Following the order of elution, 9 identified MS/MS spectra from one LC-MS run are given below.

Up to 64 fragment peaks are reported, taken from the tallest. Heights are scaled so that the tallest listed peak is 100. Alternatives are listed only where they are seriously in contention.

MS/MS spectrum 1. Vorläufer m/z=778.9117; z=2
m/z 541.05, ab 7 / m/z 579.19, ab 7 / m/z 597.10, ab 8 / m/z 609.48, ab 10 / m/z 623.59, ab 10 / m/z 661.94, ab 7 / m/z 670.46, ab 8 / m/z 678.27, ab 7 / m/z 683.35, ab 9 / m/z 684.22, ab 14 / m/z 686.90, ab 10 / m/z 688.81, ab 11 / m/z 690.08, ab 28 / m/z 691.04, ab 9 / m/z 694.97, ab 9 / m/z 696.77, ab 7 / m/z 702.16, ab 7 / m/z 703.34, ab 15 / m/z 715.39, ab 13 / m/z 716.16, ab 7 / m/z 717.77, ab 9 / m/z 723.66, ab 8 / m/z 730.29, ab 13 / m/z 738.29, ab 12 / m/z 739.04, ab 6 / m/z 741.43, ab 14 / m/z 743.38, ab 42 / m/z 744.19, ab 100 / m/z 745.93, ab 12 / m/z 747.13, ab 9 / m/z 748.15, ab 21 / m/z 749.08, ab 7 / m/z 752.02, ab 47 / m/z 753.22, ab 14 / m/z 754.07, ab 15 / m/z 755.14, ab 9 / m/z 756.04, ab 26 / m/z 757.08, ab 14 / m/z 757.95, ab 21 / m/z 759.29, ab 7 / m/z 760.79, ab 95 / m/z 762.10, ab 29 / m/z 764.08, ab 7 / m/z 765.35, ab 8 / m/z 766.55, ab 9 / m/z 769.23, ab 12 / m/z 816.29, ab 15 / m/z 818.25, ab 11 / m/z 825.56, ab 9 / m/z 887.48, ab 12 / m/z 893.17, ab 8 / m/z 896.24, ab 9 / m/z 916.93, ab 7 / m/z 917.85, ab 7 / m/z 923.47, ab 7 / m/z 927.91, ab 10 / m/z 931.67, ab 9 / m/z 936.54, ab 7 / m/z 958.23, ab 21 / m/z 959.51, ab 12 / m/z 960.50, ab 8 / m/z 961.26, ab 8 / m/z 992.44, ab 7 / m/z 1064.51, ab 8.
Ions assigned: 670.46 [b6] | 703.34 [y6] | 741.43 [b7] | 816.29 [y7] | 887.48 [y8]
Candidates, best first:
1. LAELNEALEEANIK (confidence 0.90)
Formula: C67H113N17O25 | Intensity explained: 7% | Stretches of unproven order: L1-E6, E9-K14

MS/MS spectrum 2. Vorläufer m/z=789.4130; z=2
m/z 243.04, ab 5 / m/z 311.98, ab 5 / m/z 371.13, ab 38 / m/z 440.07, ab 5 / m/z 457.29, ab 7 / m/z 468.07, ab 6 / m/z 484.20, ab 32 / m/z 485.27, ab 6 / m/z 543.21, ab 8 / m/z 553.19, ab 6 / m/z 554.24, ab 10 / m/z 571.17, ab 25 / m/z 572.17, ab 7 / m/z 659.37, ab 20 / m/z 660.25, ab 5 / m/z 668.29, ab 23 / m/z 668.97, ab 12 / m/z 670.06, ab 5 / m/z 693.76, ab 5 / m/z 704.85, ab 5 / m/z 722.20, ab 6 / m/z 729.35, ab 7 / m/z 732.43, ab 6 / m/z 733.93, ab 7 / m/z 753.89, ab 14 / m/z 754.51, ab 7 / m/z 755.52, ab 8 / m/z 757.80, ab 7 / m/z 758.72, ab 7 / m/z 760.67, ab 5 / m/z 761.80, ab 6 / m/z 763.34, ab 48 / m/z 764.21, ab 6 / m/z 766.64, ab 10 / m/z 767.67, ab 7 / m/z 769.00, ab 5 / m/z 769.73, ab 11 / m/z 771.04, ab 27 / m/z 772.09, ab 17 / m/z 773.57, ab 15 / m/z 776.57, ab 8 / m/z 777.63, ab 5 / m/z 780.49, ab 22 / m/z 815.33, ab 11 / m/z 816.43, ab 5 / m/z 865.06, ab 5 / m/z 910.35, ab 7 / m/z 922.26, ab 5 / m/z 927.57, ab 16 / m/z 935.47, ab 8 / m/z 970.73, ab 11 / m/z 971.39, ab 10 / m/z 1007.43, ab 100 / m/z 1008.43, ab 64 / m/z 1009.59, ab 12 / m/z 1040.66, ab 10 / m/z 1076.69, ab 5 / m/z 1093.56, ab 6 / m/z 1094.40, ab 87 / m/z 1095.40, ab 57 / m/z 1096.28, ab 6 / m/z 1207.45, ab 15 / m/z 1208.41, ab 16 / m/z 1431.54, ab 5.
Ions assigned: 371.13 [b3] | 484.20 [b4] | 543.21 [a5] | 553.19 [b5-H2O] | 554.24 [b5-NH3] | 571.17 [b5] | 572.17 [b5 isotope] | 659.37 [y11-H2O 2+] | 668.29 [b6] | 763.34 [y6] | 764.21 [y6 isotope] | 780.49 [p-H2O 2+] | 815.33 [b7] | 816.43 [b7 isotope] | 910.35 [y7] | 1007.43 [y8] | 1008.43 [y8 isotope] | 1094.40 [y9] | 1095.40 [y9 isotope] | 1207.45 [y10] | 1431.54 [b12]
Candidates, best first:
1. LEQISPFPYDQLK (confidence 0.99)
Formula: C74H112N16O22 | Intensity explained: 62% | Stretches of unproven order: L1-Q3, P8-L12

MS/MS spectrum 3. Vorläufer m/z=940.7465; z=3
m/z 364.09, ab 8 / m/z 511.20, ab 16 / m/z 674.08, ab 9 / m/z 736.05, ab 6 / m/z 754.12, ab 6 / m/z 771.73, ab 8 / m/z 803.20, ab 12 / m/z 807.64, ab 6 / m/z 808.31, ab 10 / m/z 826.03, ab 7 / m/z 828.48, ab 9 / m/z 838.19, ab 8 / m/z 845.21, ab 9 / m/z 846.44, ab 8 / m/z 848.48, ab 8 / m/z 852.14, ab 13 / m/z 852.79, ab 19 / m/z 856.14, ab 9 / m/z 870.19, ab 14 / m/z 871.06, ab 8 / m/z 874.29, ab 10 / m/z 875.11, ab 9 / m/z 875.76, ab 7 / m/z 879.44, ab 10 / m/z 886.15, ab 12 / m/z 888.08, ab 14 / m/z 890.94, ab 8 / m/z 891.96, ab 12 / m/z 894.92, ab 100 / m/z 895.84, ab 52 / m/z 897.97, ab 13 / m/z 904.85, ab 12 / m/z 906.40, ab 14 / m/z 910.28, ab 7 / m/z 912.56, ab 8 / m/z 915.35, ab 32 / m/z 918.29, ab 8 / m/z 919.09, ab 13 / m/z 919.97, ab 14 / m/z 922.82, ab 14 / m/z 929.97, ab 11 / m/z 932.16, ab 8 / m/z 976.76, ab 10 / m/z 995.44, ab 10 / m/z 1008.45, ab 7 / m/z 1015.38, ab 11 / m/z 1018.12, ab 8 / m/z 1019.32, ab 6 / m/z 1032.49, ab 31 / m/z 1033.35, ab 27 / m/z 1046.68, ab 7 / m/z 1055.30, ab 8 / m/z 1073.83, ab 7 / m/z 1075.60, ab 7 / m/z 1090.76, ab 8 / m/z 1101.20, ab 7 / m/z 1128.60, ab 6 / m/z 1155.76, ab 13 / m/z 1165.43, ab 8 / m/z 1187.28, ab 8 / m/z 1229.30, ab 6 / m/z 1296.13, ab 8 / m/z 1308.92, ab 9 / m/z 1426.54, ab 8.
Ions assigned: 364.09 [y3] | 511.20 [y4] | 674.08 [y5] | 803.20 [y6] | 828.48 [b17 2+] | 894.92 [y14 2+] | 915.35 [b11-H2O] | 1008.45 [y17 2+] | 1015.38 [b12-NH3] | 1032.49 [b12] | 1101.20 [y20 2+] | 1155.76 [b22 2+] | 1165.43 [y9] | 1229.30 [b23 2+] | 1308.92 [b24 2+]
Candidates, best first:
1. VATYNAGAGGAVPSEFYM[Oxidation]SQEYFC[Carbamidomethyl]GK (confidence 0.90)
Formula: C125H178N30O41S2 | Intensity explained: 35% | Stretches of unproven order: V1-A6, G7-G9, G10-V12, P13-Y17, M18-Q20, G25-K26

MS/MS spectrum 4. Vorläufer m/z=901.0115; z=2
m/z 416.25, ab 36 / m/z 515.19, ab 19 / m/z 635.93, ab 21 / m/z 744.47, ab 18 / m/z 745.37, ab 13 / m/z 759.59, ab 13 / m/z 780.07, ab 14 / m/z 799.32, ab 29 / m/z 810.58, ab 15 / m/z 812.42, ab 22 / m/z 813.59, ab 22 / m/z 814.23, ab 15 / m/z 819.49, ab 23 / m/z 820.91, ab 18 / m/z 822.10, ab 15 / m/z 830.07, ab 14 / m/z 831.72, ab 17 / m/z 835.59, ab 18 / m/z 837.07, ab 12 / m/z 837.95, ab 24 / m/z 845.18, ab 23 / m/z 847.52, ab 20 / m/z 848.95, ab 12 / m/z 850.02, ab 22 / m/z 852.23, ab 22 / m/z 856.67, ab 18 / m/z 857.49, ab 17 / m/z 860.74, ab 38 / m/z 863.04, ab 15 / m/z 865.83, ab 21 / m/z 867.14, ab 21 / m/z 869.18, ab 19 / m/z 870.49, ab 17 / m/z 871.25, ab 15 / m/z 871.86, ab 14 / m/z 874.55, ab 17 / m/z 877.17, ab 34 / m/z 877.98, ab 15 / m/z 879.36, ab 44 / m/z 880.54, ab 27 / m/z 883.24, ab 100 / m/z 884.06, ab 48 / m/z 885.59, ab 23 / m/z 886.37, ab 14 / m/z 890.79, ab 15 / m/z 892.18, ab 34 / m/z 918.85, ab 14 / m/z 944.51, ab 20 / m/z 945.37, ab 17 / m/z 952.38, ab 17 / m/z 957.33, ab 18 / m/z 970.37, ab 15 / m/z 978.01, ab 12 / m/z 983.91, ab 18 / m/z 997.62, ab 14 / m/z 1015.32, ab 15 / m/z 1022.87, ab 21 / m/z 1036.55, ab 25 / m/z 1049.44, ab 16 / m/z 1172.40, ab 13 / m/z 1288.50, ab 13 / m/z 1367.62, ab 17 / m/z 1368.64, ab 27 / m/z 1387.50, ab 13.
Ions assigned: 416.25 [y3] | 515.19 [y4] | 744.47 [b8] | 831.72 [y7] | 892.18 [p-H2O 2+] | 944.51 [y8] | 970.37 [b10] | 1368.64 [b14-NH3]
Candidates, best first:
1. TATLATANLLNTTVLQR (confidence 0.90)
Formula: C77H137N23O26 | Intensity explained: 14% | Protein: NSFL1 cofactor p47 (PMACD_LOCUS1746, A0A821MH10) | Location: 366-382 | Stretches of unproven order: T1-N8, N11-T13, L15-R17

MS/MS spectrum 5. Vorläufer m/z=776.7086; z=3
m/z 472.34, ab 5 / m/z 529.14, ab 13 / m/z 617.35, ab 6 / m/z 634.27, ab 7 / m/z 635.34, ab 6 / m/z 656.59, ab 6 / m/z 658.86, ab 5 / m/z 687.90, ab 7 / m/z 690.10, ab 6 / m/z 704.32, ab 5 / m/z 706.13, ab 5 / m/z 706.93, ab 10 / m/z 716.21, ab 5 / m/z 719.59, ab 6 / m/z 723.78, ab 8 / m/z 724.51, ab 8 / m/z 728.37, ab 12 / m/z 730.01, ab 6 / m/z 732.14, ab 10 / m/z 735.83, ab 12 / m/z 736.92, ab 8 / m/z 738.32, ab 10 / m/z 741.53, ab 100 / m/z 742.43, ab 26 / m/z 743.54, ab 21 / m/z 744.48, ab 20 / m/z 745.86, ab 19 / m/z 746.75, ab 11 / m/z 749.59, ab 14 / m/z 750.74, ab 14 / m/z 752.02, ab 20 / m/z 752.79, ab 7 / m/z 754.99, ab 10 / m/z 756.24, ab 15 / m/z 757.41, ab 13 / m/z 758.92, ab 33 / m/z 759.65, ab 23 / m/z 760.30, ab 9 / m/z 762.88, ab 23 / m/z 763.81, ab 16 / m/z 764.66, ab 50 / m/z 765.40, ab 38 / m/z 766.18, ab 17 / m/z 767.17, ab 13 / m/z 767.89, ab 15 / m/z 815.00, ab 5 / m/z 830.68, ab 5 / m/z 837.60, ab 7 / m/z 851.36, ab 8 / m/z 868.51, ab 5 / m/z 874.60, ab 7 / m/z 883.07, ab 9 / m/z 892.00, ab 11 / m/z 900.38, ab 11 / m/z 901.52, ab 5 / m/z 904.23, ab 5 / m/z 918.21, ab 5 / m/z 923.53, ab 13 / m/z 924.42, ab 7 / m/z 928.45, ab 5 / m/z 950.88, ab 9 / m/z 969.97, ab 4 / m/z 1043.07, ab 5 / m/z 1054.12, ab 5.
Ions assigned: 472.34 [y4] | 529.14 [b6] | 617.35 [y5-H2O] | 764.66 [y6] | 900.38 [y16 2+ or b9-NH3] | 1043.07 [y19 2+]
Candidates, best first:
1. AATDAVQIFGGNGFNTEYPVEK (confidence 0.90)
Formula: C104H154N26O35 | Intensity explained: 11% | Protein: Medium-chain specific acyl-CoA dehydrogenase, mitochondrial (PIBRA_LOCUS14268, A0A9P0TVT1) | Location: 368-389 | Stretches of unproven order: A1-T3, D4-V6, Q7-T16, E17-Y18, P19-K22

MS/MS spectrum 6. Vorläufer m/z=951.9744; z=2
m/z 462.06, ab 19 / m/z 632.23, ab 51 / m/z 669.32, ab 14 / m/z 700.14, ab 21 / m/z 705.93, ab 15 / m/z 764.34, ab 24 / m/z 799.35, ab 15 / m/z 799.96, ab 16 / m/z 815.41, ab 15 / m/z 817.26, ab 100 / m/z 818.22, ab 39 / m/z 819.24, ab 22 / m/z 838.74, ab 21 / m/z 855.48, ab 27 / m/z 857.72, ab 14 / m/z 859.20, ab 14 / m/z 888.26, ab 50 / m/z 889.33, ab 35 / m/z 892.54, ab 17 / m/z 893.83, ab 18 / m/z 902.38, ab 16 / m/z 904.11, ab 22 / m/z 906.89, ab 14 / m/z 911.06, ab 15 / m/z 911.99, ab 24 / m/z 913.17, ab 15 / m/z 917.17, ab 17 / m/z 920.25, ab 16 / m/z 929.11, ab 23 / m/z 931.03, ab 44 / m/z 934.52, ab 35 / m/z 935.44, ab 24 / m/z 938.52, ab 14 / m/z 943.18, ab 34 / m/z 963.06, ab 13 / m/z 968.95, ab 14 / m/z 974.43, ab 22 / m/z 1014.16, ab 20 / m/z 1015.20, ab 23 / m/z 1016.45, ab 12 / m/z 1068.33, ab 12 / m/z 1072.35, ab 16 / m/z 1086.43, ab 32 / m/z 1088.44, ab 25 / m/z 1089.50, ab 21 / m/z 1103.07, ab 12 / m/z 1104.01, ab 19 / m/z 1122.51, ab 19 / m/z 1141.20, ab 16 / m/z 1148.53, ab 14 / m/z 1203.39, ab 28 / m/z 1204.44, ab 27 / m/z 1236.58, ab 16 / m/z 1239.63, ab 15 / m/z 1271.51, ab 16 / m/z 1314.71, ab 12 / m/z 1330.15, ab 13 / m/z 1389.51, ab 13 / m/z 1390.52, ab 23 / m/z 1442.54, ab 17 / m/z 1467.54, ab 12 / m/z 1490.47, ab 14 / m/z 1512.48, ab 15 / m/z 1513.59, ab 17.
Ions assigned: 462.06 [y4] | 632.23 [y6] | 700.14 [b6] | 817.26 [y8] | 818.22 [y8 isotope] | 838.74 [y16 2+] | 888.26 [y9] | 889.33 [y9 isotope] | 902.38 [b8] | 943.18 [p-H2O 2+] | 1068.33 [b10-H2O] | 1086.43 [b10] | 1088.44 [y11] | 1089.50 [y11 isotope] | 1203.39 [y12] | 1271.51 [b12] | 1389.51 [y13] | 1490.47 [y14] | 1512.48 [b15] | 1513.59 [b15 isotope]
Candidates, best first:
1. LIADTWDSLAGQGLADEK (confidence 0.99)
Formula: C83H131N21O30 | Intensity explained: 42% | Stretches of unproven order: A3-D4, G11-Q12, G13-L14, D16-K18

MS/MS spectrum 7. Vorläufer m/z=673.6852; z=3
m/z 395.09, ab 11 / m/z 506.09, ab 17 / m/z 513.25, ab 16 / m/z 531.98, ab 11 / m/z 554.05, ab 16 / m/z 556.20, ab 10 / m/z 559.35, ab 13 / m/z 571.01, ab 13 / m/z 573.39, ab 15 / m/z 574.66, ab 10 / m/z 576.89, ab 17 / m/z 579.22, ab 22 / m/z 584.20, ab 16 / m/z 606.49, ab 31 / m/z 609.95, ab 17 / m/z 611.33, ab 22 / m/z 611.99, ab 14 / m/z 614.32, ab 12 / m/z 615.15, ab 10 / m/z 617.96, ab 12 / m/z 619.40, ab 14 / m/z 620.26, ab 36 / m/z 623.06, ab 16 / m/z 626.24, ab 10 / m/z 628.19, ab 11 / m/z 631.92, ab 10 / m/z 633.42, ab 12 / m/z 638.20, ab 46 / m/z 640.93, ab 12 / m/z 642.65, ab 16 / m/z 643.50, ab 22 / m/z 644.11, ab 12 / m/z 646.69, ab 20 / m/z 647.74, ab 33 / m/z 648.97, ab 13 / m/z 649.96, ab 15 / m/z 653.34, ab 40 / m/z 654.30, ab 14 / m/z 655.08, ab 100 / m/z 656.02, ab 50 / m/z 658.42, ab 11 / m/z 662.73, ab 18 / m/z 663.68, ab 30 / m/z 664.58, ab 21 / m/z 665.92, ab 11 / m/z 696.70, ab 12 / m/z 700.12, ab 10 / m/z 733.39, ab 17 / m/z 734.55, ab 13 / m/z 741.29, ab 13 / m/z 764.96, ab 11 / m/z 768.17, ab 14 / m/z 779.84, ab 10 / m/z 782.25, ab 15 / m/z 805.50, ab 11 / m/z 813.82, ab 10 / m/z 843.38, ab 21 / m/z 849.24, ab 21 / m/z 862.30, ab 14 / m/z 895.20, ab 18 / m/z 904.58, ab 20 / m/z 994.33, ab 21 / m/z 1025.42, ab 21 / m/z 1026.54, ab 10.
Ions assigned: 506.09 [y4] | 579.22 [b11 2+ or b6-H2O] | 619.40 [y10 2+] | 620.26 [y5] | 733.39 [y6] | 782.25 [b8] | 862.30 [y7] | 994.33 [b10] | 1025.42 [y8] | 1026.54 [y8 isotope]
Candidates, best first:
1. VLASPEGQLVYELNPDFK (confidence 0.90)
Formula: C93H143N21O29 | Intensity explained: 16% | Stretches of unproven order: V1-Q8, L9-V10, P15-K18

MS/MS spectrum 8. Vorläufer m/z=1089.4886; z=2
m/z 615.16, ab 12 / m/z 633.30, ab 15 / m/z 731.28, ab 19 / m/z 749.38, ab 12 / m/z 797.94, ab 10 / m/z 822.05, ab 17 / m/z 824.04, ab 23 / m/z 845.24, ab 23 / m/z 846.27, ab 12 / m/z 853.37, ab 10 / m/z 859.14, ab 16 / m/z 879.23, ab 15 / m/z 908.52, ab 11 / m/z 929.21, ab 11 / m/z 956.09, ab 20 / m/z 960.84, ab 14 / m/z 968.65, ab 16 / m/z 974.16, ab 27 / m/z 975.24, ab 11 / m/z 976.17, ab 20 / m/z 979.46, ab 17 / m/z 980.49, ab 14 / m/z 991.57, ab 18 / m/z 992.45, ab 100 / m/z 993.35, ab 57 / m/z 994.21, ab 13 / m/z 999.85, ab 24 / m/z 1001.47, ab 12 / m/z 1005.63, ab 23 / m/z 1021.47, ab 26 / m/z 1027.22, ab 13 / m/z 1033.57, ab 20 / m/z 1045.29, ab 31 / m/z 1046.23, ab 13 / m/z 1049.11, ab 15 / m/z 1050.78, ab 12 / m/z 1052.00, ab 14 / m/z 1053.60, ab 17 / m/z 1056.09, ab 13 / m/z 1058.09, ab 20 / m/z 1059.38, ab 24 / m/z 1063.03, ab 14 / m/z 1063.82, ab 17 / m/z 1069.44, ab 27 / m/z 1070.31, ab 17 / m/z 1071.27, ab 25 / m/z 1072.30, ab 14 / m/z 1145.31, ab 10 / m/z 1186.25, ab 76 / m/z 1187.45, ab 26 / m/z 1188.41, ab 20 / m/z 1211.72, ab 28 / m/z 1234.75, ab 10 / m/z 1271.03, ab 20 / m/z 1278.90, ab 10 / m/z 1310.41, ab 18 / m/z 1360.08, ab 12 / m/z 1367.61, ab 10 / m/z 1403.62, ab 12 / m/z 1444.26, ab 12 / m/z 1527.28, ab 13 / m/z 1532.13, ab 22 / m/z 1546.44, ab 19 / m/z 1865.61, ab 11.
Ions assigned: 615.16 [y5-NH3] | 731.28 [y6] | 845.24 [y7] | 846.27 [y7 isotope] | 859.14 [b7] | 956.09 [b8-H2O] | 974.16 [b8] | 975.24 [b8 isotope] | 992.45 [y8] | 993.35 [y8 isotope] | 1186.25 [b10] | 1187.45 [b10 isotope] | 1546.44 [b13]
Candidates, best first:
1. [Acetyl]-AQEDDEEDLVFNVEEVQK (confidence 0.90)
Formula: C92H140N22O39 | Intensity explained: 33% | Stretches of unproven order: A1-E7, L9-V10, E14-K18

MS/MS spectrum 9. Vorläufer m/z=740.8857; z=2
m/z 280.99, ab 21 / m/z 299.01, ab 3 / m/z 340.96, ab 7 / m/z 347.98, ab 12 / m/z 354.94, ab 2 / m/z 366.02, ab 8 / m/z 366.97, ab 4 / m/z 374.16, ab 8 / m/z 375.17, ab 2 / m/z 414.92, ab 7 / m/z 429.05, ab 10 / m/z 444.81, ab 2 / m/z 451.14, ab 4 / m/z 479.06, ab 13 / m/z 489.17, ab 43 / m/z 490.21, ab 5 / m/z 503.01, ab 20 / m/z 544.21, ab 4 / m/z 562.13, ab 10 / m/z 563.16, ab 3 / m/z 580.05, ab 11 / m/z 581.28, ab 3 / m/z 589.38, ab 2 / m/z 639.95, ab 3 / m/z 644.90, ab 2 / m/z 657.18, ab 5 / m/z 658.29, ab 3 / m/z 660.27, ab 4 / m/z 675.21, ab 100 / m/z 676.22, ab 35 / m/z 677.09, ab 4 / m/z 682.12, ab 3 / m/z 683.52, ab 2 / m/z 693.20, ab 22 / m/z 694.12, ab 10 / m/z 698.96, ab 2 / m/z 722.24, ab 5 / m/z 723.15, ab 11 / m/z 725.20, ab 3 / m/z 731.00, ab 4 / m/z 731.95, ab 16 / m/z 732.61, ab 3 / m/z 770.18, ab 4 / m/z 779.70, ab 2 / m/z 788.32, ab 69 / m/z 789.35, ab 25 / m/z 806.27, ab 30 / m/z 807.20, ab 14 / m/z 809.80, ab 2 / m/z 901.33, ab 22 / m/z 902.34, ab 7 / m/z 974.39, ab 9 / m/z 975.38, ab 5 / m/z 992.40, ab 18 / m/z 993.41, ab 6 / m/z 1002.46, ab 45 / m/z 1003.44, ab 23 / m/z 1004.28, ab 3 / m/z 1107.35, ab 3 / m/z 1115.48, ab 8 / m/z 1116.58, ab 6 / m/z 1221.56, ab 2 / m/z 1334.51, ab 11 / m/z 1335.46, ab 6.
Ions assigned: 347.98 [b3-H2O] | 366.02 [b3] | 374.16 [y3] | 375.17 [y3 isotope] | 479.06 [b4] | 489.17 [y4] | 490.21 [y4 isotope] | 562.13 [b5-H2O] | 563.16 [b5-H2O isotope] | 580.05 [b5] | 657.18 [y5-H2O] | 658.29 [y5-H2O isotope] | 675.21 [y5] | 676.22 [y5 isotope] | 693.20 [b6] | 694.12 [b6 isotope] | 731.95 [p-H2O 2+] | 788.32 [y6] | 789.35 [y6 isotope] | 806.27 [b7] | 807.20 [b7 isotope] | 901.33 [y7] | 902.34 [y7 isotope] | 974.39 [b8-H2O] | 992.40 [b8] | 993.41 [b8 isotope] | 1002.46 [y8] | 1003.44 [y8 isotope] | 1107.35 [b9] | 1115.48 [y9] | 1116.58 [y9 isotope] | 1221.56 [b10] | 1334.51 [b11] | 1335.46 [b11 isotope]
Candidates, best first:
1. DSYITILWDNIK (confidence 0.99)
Formula: C69H105N15O21 | Intensity explained: 80% | Stretches of unproven order: D1-Y3

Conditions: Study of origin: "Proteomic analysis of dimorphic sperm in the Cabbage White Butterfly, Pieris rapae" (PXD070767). The sample was sourced from Pieris rapae rapae. Experimental condition: health: wild-caught adult male. The peptides come from proteins digested with trypsin. Acquisition details: instrument Orbitrap Fusion Lumos, fragmentation CID. Fragment masses are of low resolution, good to about 0.5 m/z.